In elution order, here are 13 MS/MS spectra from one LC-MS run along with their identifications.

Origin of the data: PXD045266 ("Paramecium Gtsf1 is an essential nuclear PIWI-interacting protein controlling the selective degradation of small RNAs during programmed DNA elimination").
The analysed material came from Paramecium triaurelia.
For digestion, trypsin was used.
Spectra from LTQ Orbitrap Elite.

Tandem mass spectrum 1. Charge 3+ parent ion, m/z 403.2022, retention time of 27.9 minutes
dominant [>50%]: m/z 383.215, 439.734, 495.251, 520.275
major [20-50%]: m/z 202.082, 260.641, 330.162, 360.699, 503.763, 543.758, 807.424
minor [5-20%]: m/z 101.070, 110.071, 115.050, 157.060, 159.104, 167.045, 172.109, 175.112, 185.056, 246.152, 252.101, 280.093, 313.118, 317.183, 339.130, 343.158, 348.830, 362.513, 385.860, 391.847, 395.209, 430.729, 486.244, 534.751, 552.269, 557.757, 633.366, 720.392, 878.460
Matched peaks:
- y3, 383.215
- y4, 520.275
- y4²⁺, 260.641
- y5²⁺, 317.183
- y6, 720.392
- y6²⁺, 360.699
- y7, 807.424
- y8, 878.460
- y8²⁺, 439.734
- y9²⁺, 503.763
- b2, 202.082
- y7-H2O²⁺, 395.209
- y8-H2O²⁺, 430.729
- y9-NH3²⁺, 495.251
- y10-NH3²⁺, 552.269
- b2-NH3, 185.056
- b3-NH3, 313.118
- Q immonium, 101.070
- H immonium, 110.071
Candidate sequences:
#1 SNQASSIHHAR: 99%
Modified residues: none
Theoretical neutral mass: 1206.5854 Da

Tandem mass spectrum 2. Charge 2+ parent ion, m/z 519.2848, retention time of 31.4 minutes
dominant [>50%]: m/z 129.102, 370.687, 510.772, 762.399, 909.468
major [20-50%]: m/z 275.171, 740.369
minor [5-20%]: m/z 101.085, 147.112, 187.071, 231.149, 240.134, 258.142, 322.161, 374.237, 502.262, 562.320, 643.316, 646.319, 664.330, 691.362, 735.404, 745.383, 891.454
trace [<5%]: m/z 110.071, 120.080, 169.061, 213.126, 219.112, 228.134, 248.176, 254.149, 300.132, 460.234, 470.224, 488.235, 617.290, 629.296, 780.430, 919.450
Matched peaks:
- y1, 147.112
- y2, 275.171
- y3, 374.237
- y5, 562.320
- y6, 691.362
- y7, 762.399
- y8, 909.468
- b6, 664.330
- b8, 891.454
- y1-H2O, 129.102
- y2-NH3, 258.142
- b6-H2O, 646.319
- b7-H2O, 745.383
- a2, 248.176
- precursor-NH3²⁺, 510.772
- internal FA, 219.112
- internal VQ, 228.134
- F immonium, 120.080
Candidate sequences:
#1 KFAESTVQK: 99%
Modified residues: none
Theoretical neutral mass: 1036.5553 Da

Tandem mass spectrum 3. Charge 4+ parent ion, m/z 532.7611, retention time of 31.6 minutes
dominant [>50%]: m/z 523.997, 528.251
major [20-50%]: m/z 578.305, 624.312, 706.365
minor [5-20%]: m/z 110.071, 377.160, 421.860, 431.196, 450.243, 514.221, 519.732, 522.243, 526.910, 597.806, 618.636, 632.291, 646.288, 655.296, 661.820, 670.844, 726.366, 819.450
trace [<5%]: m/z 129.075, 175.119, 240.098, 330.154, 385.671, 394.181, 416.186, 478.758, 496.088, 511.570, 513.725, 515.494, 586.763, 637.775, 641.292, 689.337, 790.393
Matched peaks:
- y1, 175.119
- y3, 450.243
- y4, 578.305
- y5, 706.365
- y6, 819.450
- y7²⁺, 478.758
- y10²⁺, 670.844
- y14³⁺, 624.312
- b9²⁺, 586.763
- b10²⁺, 655.296
- y5-NH3, 689.337
- y11-NH3²⁺, 726.366
- y12-NH3²⁺, 790.393
- b2-H2O, 240.098
- b3-H2O, 377.160
- b4-H2O, 514.221
- b6-H2O²⁺, 385.671
- b8-H2O²⁺, 513.725
- b10-H2O²⁺, 646.288
- internal HQQ, 394.181
- internal HQQQ, 522.243
- H immonium, 110.071
Candidate sequences:
#1 EQHHQQQQQHIQQFQR: 99%
Modified residues: none
Theoretical neutral mass: 2127.0107 Da
Protein: WDHD1/CFT4 second beta-propeller domain-containing protein (POCTA_138.1.T1440016, A0A8S1Y3V6)

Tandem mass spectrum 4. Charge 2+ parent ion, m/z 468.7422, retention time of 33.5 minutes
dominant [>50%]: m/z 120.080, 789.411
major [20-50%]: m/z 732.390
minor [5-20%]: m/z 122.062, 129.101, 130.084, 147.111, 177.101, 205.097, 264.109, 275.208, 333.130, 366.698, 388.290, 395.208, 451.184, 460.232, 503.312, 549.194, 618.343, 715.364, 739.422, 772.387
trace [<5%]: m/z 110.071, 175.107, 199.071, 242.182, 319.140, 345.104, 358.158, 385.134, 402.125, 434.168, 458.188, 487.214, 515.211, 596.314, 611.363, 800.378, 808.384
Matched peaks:
- y1, 147.111
- y2, 275.208
- y3, 388.290
- y5, 618.343
- y6, 732.390
- y6²⁺, 366.698
- y7, 789.411
- y7²⁺, 395.208
- b2, 205.097
- b3, 319.140
- b4, 434.168
- b5, 549.194
- y1-H2O, 129.101
- y1-NH3, 130.084
- y6-NH3, 715.364
- y7-NH3, 772.387
- a2, 177.101
- precursor-NH3²⁺, 460.232
- internal NDD, 345.104
- internal GNDD, 402.125
- internal NDDL, 458.188
- F immonium, 120.080
Candidate sequences:
#1 FGNDDLKK: 99%
Modified residues: none
Theoretical neutral mass: 935.4712 Da

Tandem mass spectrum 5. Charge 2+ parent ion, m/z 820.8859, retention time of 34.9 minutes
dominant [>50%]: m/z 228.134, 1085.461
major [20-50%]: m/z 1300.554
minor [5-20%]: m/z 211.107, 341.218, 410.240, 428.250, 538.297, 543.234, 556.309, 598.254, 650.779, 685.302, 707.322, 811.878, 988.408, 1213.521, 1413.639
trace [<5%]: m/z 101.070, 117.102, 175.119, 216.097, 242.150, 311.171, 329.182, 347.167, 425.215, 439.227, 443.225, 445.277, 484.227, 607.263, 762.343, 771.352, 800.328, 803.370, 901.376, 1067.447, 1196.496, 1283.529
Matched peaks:
- y1, 175.119
- y3, 347.167
- y4, 484.227
- y6, 685.302
- y7, 800.328
- y8, 901.376
- y9, 988.408
- y10, 1085.461
- y10²⁺, 543.234
- y11, 1213.521
- y11²⁺, 607.263
- y12, 1300.554
- y12²⁺, 650.779
- y13, 1413.639
- y13²⁺, 707.322
- y14²⁺, 771.352
- b2, 228.134
- b3, 341.218
- b4, 428.250
- b5, 556.309
- y10-H2O, 1067.447
- y11-NH3, 1196.496
- y11-H2O²⁺, 598.254
- y12-NH3, 1283.529
- y14-H2O²⁺, 762.343
- b2-NH3, 211.107
- b4-H2O, 410.240
- b5-H2O, 538.297
- precursor-H2O²⁺, 811.878
- internal SQ, 216.097
- internal QI, 242.150
- internal QIS-H2O, 311.171
- internal QIS, 329.182
- Q immonium, 101.070
Candidate sequences:
#1 VQISQPSTDNSHGDR: 99%
Modified residues: none
Theoretical neutral mass: 1639.7550 Da

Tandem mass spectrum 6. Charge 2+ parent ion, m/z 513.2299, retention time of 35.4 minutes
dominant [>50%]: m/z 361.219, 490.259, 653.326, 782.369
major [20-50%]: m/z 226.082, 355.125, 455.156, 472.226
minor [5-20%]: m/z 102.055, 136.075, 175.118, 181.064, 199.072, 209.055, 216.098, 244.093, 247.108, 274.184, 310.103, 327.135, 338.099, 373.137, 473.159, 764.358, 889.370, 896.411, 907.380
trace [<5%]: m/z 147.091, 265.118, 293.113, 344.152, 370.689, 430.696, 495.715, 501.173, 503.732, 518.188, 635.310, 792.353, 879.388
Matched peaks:
- y1, 175.118
- y2, 274.184
- y3, 361.219
- y4, 490.259
- y5, 653.326
- y6, 782.369
- y7, 896.411
- b2, 244.093
- b3, 373.137
- y5-H2O, 635.310
- y6-H2O, 764.358
- y7-NH3, 879.388
- b2-H2O, 226.082
- b3-H2O, 355.125
- b4-H2O, 518.188
- a1, 102.055
- a2, 216.098
- internal EY-CO, 265.118
- internal EY, 293.113
- Y immonium, 136.075
Candidate sequences:
#1 ENEYESVR: 99%
Modified residues: none
Theoretical neutral mass: 1024.4462 Da

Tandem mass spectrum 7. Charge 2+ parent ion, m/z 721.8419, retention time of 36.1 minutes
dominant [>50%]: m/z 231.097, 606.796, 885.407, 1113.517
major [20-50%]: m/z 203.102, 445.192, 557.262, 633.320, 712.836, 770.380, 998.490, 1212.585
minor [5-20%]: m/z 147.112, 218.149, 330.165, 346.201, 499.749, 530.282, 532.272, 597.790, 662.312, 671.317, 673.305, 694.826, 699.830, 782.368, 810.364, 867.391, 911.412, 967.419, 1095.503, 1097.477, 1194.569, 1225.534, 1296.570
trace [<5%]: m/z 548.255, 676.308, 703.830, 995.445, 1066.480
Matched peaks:
- y1, 147.112
- y2, 218.149
- y5, 532.272
- y6, 633.320
- y7, 770.380
- y8, 885.407
- y9, 998.490
- y9²⁺, 499.749
- y10, 1113.517
- y10²⁺, 557.262
- y11, 1212.585
- y11²⁺, 606.796
- y12²⁺, 671.317
- b2, 231.097
- b3, 330.165
- b4, 445.192
- b6, 673.305
- b7, 810.364
- b8, 911.412
- b10, 1097.477
- b11, 1225.534
- b12, 1296.570
- y8-H2O, 867.391
- y10-H2O, 1095.503
- y10-H2O²⁺, 548.255
- y11-H2O, 1194.569
- y11-H2O²⁺, 597.790
- y12-H2O²⁺, 662.312
- a2, 203.102
- a7, 782.368
- precursor-H2O²⁺, 712.836
Candidate sequences:
#1 TEVDIDHTGEQAK: 99%
Modified residues: none
Theoretical neutral mass: 1441.6685 Da

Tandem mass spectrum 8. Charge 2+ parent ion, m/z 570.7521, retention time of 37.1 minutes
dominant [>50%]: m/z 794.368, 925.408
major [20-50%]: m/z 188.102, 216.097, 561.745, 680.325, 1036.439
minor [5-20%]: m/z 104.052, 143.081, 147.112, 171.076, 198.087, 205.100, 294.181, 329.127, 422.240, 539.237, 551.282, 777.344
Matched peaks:
- y1, 147.112
- y2, 294.181
- y3, 422.240
- y4, 551.282
- y5, 680.325
- y6, 794.368
- y7, 925.408
- b2, 216.097
- y6-NH3, 777.344
- b2-H2O, 198.087
- b3-H2O, 329.127
- a2, 188.102
- precursor-H2O²⁺, 561.745
- M immonium, 104.052
Candidate sequences:
#1 NTMNEEQFK: 99%
Modified residues: none
Theoretical neutral mass: 1139.4917 Da

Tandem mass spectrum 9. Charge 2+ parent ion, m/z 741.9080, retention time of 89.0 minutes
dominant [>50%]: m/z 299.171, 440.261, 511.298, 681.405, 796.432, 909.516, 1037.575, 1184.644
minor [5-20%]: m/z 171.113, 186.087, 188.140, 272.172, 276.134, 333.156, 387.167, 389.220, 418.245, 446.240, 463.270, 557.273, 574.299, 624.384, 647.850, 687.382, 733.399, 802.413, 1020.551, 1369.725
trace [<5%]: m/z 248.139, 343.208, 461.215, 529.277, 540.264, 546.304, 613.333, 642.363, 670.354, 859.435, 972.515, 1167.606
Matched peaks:
- y2, 272.172
- y3, 343.208
- y4, 440.261
- y5, 511.298
- y6, 624.384
- y7, 681.405
- y8, 796.432
- y9, 909.516
- y10, 1037.575
- y11, 1184.644
- y13, 1369.725
- b2, 171.113
- b3, 299.171
- b4, 446.240
- b5, 574.299
- b6, 687.382
- b7, 802.413
- b8, 859.435
- b9, 972.515
- y10-NH3, 1020.551
- y11-NH3, 1167.606
- y12-H2O²⁺, 647.850
- b5-NH3, 557.273
- b6-NH3, 670.354
- a4, 418.245
- a5, 546.304
- precursor-NH3²⁺, 733.399
- internal GQ, 186.087
- internal QF-CO, 248.139
- internal QF, 276.134
- internal GQF, 333.156
- internal FQL, 389.220
- internal GQFQ, 461.215
Candidate sequences:
#1 LGQFQLDGIAPAPR: 99%
Modified residues: none
Theoretical neutral mass: 1481.7991 Da

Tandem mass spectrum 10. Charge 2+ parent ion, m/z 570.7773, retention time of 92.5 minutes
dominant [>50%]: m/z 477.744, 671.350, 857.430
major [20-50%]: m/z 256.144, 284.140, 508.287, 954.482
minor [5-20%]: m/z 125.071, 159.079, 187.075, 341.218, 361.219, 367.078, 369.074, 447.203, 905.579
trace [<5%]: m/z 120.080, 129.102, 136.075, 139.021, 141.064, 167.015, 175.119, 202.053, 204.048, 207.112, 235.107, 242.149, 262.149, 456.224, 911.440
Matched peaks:
- y1, 175.119
- y2, 262.149
- y3, 361.219
- y4, 508.287
- y5, 671.350
- y6, 857.430
- y7, 954.482
- y7²⁺, 477.744
- a2, 159.079
- internal PW-CO, 256.144
- internal PW, 284.140
- internal PWY, 447.203
- F immonium, 120.080
- Y immonium, 136.075
Candidate sequences:
#1 DAPWYFVSR: 99%
Modified residues: none
Theoretical neutral mass: 1139.5400 Da

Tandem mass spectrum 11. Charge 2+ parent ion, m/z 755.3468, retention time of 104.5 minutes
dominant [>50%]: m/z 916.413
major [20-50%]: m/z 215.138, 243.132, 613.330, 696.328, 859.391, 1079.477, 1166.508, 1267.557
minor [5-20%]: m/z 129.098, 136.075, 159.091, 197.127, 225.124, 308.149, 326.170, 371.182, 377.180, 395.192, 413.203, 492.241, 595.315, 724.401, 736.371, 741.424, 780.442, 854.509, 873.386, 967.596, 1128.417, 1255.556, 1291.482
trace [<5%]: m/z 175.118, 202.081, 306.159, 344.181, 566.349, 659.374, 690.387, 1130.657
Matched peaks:
- y1, 175.118
- y2, 306.159
- y3, 492.241
- y5, 696.328
- y6, 859.391
- y7, 916.413
- y8, 1079.477
- y9, 1166.508
- y10, 1267.557
- b2, 243.132
- b3, 344.181
- b2-H2O, 225.124
- b3-H2O, 326.170
- b4-H2O, 413.203
- a2, 215.138
- Y immonium, 136.075
- W immonium, 159.091
Candidate sequences:
#1 ELTSYGYGFWMR: 99%
Modified residues: none
Theoretical neutral mass: 1508.6758 Da

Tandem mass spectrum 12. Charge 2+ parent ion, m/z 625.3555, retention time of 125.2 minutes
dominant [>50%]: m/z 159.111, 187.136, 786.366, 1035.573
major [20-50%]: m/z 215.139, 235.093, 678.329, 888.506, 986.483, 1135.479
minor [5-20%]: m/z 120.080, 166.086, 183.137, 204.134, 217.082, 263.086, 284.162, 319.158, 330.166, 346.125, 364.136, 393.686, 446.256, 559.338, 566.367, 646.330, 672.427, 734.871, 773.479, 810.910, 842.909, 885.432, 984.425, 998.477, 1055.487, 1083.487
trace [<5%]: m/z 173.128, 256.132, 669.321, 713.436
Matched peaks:
- y4, 446.256
- y5, 559.338
- y6, 672.427
- y7, 773.479
- y8, 888.506
- y9, 1035.573
- b2, 215.139
- internal DTI, 330.166
- F immonium, 120.080
Candidate sequences:
#1 TLFDTILGIEK: 99%
Modified residues: none
Theoretical neutral mass: 1248.6966 Da
Protein: Uncharacterized protein (POCTA_138.1.T1070186, A0A8S1WZQ4)

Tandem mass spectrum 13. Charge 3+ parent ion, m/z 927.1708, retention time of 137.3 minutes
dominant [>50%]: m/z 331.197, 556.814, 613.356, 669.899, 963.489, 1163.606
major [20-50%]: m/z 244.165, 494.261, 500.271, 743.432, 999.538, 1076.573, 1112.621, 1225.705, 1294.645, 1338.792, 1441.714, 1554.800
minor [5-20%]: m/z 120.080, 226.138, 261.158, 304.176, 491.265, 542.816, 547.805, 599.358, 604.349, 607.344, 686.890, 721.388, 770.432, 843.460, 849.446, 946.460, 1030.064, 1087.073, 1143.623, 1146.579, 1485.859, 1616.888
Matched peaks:
- y2, 244.165
- y3, 331.197
- y4, 494.261
- y5, 607.344
- y6, 721.388
- y7, 849.446
- y8, 963.489
- y9, 1076.573
- y10, 1163.606
- y11, 1294.645
- y12, 1441.714
- y13, 1554.800
- b2, 304.176
- b6, 770.432
- b8, 999.538
- b8²⁺, 500.271
- b9, 1112.621
- b9²⁺, 556.814
- b10, 1225.705
- b10²⁺, 613.356
- b11, 1338.792
- b11²⁺, 669.899
- b12, 1485.859
- b12²⁺, 743.432
- b13, 1616.888
- b17²⁺, 1030.064
- b18²⁺, 1087.073
- b19²⁺, 1143.623
- y8-NH3, 946.460
- y10-NH3, 1146.579
- b8-H2O²⁺, 491.265
- b9-H2O²⁺, 547.805
- b10-H2O²⁺, 604.349
- b14-H2O²⁺, 843.460
- internal LF, 261.158
- F immonium, 120.080
Candidate sequences:
#1 FRPQLQTQLILFMSLNQNIYSPK: 99%
Modified residues: none
Theoretical neutral mass: 2778.4891 Da